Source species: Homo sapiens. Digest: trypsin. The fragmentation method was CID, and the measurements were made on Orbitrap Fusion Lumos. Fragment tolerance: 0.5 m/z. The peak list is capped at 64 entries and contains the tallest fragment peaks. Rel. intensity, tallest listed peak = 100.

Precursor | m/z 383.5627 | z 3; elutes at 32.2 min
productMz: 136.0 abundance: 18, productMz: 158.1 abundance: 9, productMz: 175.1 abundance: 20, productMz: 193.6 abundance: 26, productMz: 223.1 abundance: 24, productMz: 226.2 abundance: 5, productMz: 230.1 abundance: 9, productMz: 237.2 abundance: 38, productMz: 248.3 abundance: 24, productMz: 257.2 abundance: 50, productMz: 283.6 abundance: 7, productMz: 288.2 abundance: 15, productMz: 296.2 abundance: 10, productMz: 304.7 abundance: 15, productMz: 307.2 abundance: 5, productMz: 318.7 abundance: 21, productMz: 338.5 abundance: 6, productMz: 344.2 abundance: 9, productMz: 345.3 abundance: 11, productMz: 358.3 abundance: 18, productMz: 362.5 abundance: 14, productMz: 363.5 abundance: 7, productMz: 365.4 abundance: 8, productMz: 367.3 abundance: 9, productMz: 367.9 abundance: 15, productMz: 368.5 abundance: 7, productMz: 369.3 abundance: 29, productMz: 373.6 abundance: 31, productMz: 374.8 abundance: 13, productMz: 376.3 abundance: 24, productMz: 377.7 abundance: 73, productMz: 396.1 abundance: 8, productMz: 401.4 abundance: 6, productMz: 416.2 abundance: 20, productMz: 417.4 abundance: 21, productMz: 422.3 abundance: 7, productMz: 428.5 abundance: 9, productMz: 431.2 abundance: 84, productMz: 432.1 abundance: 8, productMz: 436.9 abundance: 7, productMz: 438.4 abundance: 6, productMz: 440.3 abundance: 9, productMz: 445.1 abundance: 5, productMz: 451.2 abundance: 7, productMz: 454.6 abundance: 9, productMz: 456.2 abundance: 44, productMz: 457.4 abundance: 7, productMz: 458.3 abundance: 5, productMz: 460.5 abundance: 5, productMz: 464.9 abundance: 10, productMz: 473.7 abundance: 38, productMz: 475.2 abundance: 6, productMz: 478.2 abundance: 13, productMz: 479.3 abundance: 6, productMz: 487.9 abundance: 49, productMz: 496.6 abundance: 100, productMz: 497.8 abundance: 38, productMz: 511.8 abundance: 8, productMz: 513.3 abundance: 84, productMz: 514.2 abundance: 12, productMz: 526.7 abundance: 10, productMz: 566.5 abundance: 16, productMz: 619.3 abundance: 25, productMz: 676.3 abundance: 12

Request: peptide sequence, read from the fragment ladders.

The neutral mass calculated from the precursor m/z 383.5627 and charge 3+ is 1147.666 Da.

Beginning at water plus a proton (19.018), read the y ions from the C-terminus:
y1 175.1: +156.1 = R
y2 288.2: +113.1 = L/I
y3 416.2: +128.0 = Q
y4 513.3: +97.1 = P
y5 676.3: +163.0 = Y
Whole peptide (MH+) minus the last y ion: 472.4 = a gap that may be D + Q, or E + N, or G + W, or R + S, after taking off the terminal +229.16 (this step gives no order)

That gives [472.4 Da]YPQLR; these steps do not settle the rest. L stands for leucine or isoleucine, which have the same mass.

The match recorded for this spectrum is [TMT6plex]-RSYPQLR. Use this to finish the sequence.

- [TMT6plex]-RS: calculated 472.296, observed 472.4
The peptide's calculated mass is 1147.666 Da.

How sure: 0.99
Annotated peaks: 175.1 -> y1; 288.2 -> y2; 416.2 -> y3; 513.3 -> y4; 257.2 -> y4++; 676.3 -> y5; 193.6 -> b1++; 237.2 -> b2++; 318.7 -> b3++; 367.3 -> b4++; 431.2 -> b5++; 487.9 -> b6++; 158.1 -> y1-NH3; 456.2 -> b2-NH3; 619.3 -> b3-NH3; 358.3 -> a1 or b4-H2O++; 377.7 -> precursor-H2O+++; 136.0 -> Imm-Y; 457.4 -> b2-NH3 iso1; 514.2 -> y4 iso1